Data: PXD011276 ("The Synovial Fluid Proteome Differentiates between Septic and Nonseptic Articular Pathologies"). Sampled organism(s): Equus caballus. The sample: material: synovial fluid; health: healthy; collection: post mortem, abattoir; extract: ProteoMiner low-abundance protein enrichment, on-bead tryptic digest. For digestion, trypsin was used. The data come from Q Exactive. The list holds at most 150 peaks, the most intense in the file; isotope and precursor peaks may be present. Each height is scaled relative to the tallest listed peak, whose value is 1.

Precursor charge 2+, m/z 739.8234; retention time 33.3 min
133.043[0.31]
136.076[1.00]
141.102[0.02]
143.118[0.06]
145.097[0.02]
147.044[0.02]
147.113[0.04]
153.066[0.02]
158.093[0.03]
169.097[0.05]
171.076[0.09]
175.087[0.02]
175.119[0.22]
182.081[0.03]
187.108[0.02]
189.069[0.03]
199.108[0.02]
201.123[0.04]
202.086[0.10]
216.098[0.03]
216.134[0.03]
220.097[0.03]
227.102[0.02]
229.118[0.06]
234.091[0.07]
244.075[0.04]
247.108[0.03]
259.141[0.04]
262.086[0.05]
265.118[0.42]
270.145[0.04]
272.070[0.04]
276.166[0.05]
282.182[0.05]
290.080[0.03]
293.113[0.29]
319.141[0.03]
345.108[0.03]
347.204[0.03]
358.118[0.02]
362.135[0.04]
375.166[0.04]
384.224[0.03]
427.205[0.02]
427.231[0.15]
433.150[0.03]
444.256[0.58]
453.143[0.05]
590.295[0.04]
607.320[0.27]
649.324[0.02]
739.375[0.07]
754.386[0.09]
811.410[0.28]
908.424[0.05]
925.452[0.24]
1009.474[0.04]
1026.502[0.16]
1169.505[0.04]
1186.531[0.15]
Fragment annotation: y1 at 175.119; y2 at 276.166; y3 at 347.204; y4 at 444.256; y5 at 607.320; y6 at 754.386; y7 at 811.410; y8 at 925.452; y9 at 1026.502; y10 at 1186.531; b2 at 293.113; b3 at 453.143; y1-NH3 at 158.093; y2-NH3 at 259.141; y4-NH3 at 427.231; y5-NH3 at 590.295; y8-NH3 at 908.424; y9-NH3 at 1009.474; y10-NH3 at 1169.505; a2 at 265.118; internal PA-CO at 141.102; internal PA at 169.097; internal TN at 216.098; internal C(+57.02)T-CO at 234.091; internal C(+57.02)T-H2O at 244.075; internal C(+57.02)T at 262.086; internal PAT at 270.145; internal EC(+57.02)-H2O at 272.070; internal EC(+57.02) at 290.080; internal NGF at 319.141; internal C(+57.02)TNG at 433.150; imm. C(cam) at 133.043; imm. Y at 136.076
Assignment: YEC(+57.02)TNGFYPATR - 0.99
PTMs: carbamidomethylation on C3; Precursor error: +1.8 ppm; Cleavages seen: 10 of 11; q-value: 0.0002; Source protein: Complement factor H (CFH, F7E3H8); Location: 300-311; Organism: Equus caballus